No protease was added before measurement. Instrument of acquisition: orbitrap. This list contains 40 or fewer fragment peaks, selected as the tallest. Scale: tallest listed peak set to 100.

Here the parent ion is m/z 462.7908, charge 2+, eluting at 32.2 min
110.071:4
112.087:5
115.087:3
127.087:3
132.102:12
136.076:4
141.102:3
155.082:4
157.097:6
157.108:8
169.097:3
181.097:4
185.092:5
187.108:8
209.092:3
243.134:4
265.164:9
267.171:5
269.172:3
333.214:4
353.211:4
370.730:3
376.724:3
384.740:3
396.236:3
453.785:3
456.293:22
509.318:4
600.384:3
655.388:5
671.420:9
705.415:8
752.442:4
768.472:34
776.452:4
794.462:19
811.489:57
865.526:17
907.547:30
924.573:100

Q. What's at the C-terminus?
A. L/I, that is, leucine or isoleucine.

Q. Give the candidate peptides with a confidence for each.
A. RPAALRGAL (very strong)

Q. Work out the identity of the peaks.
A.
112.087: imm(R-NH3)
132.102: y1
333.214: b6(2+)
353.211: b7-NH3(2+)
384.740: y8(2+)
396.236: b4
453.785: p-H2O(2+)
509.318: b5
600.384: y6
671.420: y7
705.415: b7-NH3
768.472: y8
776.452: b8-NH3
924.573: p

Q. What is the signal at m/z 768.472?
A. m/z 768.472, ion y8, the last 8 residues (PAALRGAL), charge 1+.

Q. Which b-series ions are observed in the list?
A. b4, b5 and b6.